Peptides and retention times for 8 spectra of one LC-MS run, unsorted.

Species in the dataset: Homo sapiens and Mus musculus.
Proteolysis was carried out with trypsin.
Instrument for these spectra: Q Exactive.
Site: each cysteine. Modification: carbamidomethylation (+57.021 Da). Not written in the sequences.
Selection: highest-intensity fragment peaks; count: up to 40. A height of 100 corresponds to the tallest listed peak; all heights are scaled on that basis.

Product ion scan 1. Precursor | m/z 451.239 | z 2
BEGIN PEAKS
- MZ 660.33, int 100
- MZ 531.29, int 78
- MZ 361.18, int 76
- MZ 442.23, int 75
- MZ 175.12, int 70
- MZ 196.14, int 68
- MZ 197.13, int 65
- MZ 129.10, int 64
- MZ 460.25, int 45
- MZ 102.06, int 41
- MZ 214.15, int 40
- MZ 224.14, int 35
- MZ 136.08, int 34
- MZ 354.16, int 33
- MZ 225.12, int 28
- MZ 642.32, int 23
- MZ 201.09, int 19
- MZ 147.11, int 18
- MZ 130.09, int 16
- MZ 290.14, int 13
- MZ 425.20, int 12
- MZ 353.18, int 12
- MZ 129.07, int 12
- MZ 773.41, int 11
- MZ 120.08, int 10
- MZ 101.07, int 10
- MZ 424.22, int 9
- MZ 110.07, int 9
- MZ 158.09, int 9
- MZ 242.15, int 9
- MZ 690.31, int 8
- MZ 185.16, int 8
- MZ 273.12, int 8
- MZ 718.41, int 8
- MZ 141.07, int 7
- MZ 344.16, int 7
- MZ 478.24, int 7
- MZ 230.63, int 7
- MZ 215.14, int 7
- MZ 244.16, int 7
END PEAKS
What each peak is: y1+ +R (175.12) | y2+ +D (290.14) | y3+ +A (361.18) | y4+ +V (460.25) | y4++ (230.63) | y5+ +A (531.29) | y6+ +E (660.33) | y7+ +L (773.41) | b2+ +QL (242.15) | y1-NH3+ (158.09) | y2-NH3+ (273.12) | y3-NH3+ (344.16) | y6-H2O+ (642.32) | b2-H2O+ (224.14) | b2-NH3+ (225.12) | b3-H2O+ (353.18) | b3-NH3+ (354.16) | b4-H2O+ (424.22) | b4-NH3+ (425.20) | a1+ (101.07) | a2+ (214.15) | int. EA (201.09) | imm. E (102.06)
Possible identities:
1. QLEAVADR (0.99)
Eluted at 44.9 min

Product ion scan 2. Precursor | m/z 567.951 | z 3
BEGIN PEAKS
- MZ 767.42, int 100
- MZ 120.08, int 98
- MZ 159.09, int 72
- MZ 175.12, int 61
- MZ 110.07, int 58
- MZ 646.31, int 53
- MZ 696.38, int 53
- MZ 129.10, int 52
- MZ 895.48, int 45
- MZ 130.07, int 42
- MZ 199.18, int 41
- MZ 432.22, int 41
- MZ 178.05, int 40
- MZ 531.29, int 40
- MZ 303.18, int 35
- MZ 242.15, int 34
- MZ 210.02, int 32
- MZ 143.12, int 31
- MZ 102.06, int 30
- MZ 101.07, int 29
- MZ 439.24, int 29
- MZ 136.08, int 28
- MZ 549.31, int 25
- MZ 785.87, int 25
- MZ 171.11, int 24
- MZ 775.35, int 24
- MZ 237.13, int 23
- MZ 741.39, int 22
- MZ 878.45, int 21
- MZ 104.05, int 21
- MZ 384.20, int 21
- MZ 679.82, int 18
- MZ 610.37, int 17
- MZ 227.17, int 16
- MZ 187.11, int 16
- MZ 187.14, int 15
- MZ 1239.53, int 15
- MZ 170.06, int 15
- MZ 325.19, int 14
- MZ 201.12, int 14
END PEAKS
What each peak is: y1+ +R (175.12) | y2+ +Q (303.18) | y3+ +E (432.22) | y4+ +V (531.29) | y5+ +D (646.31) | y6+ +E (775.35) | y9+ +FMW (1239.53) | b2+ +II (227.17) | b5+ +VHF (610.37) | y12-H2O++ (785.87) | a2+ (199.18) | int. VH (237.13) | int. VHF (384.20) | imm. Q (101.07) | imm. E (102.06) | imm. M (104.05) | imm. H (110.07) | imm. F (120.08) | imm. W (159.09)
Possible identities:
1. IIVHFMWEDVEQR (0.99)
Likely co-fragmented peptide: AGLQAFFQVR [z=2] - b3+ (242.15) | y4+ (549.31) | y5+ (696.38) | y6+ (767.42) | y7+ (895.48)
Eluted at 165.9 min

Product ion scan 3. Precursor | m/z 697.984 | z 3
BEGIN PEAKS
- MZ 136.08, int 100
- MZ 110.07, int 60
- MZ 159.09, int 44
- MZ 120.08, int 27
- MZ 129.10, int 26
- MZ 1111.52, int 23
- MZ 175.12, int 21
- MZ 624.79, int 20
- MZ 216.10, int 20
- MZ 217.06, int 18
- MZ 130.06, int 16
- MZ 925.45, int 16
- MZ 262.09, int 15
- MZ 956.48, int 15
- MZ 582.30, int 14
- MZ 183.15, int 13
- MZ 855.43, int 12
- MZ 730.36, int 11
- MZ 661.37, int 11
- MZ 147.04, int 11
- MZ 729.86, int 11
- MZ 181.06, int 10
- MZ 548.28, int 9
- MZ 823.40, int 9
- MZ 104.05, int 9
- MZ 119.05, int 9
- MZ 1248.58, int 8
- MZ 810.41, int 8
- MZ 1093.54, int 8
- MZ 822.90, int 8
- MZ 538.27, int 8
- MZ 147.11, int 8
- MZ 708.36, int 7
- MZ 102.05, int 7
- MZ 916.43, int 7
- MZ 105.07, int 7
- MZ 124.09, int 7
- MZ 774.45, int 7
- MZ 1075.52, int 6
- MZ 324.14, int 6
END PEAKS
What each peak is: y1+ +R (175.12) | y4+ +MYI (582.30) | y6+ +LD (810.41) | y7+ +D (925.45) | y8+ +W (1111.52) | y9+ +H (1248.58) | y9++ (624.79) | y11++ +PI (729.86) | y13++ +GE (822.90) | b2+ +M(ox)N (262.09) | int. HW (324.14) | imm. E (102.05) | imm. M (104.05) | imm. H (110.07) | imm. Y (136.08) | imm. W (159.09) | y13++ isotope (823.40)
Possible identities:
1. M(ox)NWGEPIHWDLDMYIR (0.99)
Eluted at 182.2 min

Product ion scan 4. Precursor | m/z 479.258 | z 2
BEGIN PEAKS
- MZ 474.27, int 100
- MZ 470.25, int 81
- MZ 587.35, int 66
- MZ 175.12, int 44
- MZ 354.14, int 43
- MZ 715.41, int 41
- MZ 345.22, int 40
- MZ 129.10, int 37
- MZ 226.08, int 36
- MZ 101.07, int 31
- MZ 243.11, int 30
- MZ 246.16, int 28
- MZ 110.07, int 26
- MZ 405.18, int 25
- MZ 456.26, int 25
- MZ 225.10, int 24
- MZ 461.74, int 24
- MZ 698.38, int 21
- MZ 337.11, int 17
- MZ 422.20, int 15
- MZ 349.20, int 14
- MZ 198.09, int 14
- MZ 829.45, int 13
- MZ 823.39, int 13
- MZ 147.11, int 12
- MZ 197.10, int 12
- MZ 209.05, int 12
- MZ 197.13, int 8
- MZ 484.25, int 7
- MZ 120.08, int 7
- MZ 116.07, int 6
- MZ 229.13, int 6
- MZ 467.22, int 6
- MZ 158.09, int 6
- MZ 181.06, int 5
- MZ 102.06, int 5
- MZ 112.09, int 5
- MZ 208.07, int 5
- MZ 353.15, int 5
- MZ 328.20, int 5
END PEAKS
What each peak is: y1+ +R (175.12) | y2+ +A (246.16) | y3+ +V (345.22) | y4+ +E (474.27) | y5+ +I (587.35) | y6+ +Q (715.41) | y7+ +N (829.45) | b2+ +QN (243.11) | b4+ +QI (484.25) | y1-NH3+ (158.09) | y2-NH3+ (229.13) | y3-NH3+ (328.20) | y4-H2O+ (456.26) | y6-NH3+ (698.38) | y6-H2O++ (349.20) | b2-H2O+ (225.10) | b2-NH3+ (226.08) | b3-H2O+ (353.15) | b3-NH3+ (354.14) | b4-NH3+ (467.22) | a1+ (101.07) | p-H2O++ (470.25) | imm. E (102.06) | imm. R-NH3 (112.09)
Possible identities:
1. QNQIEVAR (0.99)
Eluted at 41.4 min

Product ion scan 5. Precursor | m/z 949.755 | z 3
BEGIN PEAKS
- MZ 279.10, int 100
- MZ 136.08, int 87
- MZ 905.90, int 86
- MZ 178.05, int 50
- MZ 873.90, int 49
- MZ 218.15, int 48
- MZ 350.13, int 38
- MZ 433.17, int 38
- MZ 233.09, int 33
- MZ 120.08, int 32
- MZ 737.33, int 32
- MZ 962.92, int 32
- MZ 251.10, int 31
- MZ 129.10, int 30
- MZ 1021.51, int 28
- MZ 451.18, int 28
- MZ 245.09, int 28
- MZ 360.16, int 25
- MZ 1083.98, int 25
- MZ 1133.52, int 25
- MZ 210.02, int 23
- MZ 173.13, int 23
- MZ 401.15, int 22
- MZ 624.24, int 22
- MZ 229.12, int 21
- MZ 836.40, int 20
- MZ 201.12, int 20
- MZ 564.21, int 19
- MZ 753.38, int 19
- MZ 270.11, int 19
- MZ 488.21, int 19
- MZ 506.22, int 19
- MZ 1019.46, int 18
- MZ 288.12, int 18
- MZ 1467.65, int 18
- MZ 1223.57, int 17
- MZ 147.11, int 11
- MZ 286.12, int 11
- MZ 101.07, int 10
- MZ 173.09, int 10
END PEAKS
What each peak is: y1+ +K (147.11) | y2+ +A (218.15) | y5+ +CMD (624.24) | y6+ +L (737.33) | y7+ +V (836.40) | y9+ +GK (1021.51) | y11+ +SD (1223.57) | y13+ +ED (1467.65) | y16++ +PM(ox)V (905.90) | y17++ +N (962.92) | y18++ +I (1019.46) | y19++ +E (1083.98) | y20++ +V (1133.52) | b2+ +YD (279.10) | b3+ +A (350.13) | b4+ +T (451.18) | y1-H2O+ (129.10) | y2-NH3+ (201.12) | y6-H2O++ (360.16) | y16-CH4SO++ (873.90) | b4-H2O+ (433.17) | b5-H2O+ (564.21) | a2+ (251.10) | int. AT (173.09) | int. VE (229.12) | int. TM (233.09) | int. PM(ox) (245.09) | int. DAT-H2O (270.11) | int. DAT (288.12) | imm. Y (136.08)
Possible identities:
1. YDATMVEINPM(ox)VEDSDGKVLCMDAK (0.99)
Eluted at 161.1 min

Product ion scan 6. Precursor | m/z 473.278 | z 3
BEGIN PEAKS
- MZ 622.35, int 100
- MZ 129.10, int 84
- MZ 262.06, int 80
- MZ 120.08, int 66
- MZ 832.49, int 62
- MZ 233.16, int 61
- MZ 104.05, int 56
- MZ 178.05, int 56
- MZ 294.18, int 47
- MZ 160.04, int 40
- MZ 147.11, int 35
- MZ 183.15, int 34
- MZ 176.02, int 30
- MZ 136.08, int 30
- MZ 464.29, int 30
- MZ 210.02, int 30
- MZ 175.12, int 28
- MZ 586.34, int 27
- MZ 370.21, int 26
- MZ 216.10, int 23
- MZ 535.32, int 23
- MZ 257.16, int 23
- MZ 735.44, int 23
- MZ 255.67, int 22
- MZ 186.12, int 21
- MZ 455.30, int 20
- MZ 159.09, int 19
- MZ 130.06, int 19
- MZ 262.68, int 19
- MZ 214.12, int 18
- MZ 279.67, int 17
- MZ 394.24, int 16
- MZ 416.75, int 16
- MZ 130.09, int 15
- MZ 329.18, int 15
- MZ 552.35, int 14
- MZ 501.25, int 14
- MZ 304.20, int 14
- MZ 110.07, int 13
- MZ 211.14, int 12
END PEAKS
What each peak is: y1+ +K (147.11) | y2+ +F (294.18) | y4+ +GL (464.29) | y5+ +A (535.32) | y6+ +S (622.35) | y7+ +L (735.44) | y8+ +P (832.49) | y8++ (416.75) | b4+ (455.30) | b5+ +M (586.34) | y1-H2O+ (129.10) | y1-NH3+ (130.09) | int. PL-CO (183.15) | int. NV-CO (186.12) | int. PL (211.14) | int. NV (214.12) | int. SAG (216.10) | int. LSAG (329.18) | imm. M (104.05) | imm. F (120.08)
Possible identities:
1. IKNVMPLSAGLFK (0.99)
Eluted at 143.5 min

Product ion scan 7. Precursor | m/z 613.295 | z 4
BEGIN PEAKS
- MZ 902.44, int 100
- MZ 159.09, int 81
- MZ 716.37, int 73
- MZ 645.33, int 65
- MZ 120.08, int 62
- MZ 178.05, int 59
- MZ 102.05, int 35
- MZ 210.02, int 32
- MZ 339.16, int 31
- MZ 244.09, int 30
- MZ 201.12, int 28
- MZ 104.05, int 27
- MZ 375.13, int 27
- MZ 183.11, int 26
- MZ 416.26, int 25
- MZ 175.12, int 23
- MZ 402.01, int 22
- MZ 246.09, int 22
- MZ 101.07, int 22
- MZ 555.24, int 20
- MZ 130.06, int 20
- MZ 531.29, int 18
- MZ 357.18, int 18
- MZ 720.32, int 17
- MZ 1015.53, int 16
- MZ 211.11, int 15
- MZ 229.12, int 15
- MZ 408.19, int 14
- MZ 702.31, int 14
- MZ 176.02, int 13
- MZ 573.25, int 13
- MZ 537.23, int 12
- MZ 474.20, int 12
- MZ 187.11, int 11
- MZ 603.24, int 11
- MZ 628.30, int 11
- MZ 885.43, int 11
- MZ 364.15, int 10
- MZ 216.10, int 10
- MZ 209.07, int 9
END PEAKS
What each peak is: y1+ +R (175.12) | y3+ +QI (416.26) | y4+ +D (531.29) | y5+ +N (645.33) | y6+ +A (716.37) | y7+ +W (902.44) | y8+ +I (1015.53) | b2+ +EV (229.12) | b3+ +Q (357.18) | b5+ +SE (573.25) | b6+ +F (720.32) | y5-NH3+ (628.30) | b2-H2O+ (211.11) | b3-H2O+ (339.16) | b5-H2O+ (555.24) | b6-H2O+ (702.31) | a1+ (102.05) | a2+ (201.12) | int. QS (216.10) | int. NE (244.09) | int. MN (246.09) | int. SEF (364.15) | int. MNE (375.13) | int. EVMN (474.20) | imm. Q (101.07) | imm. M (104.05) | imm. F (120.08) | imm. W (159.09)
Possible identities:
1. EVQSEFIEVMNEIWANDQIR (0.99)
Eluted at 188.5 min

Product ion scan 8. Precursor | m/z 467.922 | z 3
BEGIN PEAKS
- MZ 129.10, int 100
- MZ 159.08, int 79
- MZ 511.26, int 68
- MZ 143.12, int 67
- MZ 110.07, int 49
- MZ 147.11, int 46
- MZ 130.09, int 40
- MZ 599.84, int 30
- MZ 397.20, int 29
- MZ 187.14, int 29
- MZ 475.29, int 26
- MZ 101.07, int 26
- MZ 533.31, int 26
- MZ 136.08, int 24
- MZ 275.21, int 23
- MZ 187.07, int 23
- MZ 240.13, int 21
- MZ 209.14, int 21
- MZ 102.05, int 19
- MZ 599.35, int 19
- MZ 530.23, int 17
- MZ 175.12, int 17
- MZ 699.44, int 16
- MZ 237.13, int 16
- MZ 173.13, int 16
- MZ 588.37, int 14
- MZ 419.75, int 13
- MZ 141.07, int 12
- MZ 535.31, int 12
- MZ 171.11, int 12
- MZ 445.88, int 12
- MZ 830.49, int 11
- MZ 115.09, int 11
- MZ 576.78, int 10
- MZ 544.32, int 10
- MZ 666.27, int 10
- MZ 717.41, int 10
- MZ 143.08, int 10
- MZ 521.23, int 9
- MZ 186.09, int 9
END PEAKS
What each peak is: y1+ +K (147.11) | y2+ +K (275.21) | y4+ +AE (475.29) | y5+ +L (588.37) | y6+ +E (717.41) | y7+ +L (830.49) | y9++ +EK (544.32) | b2+ +DA (187.07) | y1-H2O+ (129.10) | y1-NH3+ (130.09) | y9-H2O++ (535.31) | y10-H2O++ (599.35) | y10-NH3++ (599.84) | a2+ (159.08) | imm. Q (101.07) | imm. E (102.05)
Possible identities:
1. DAQEKLELAEKK (0.99)
Eluted at 46.4 min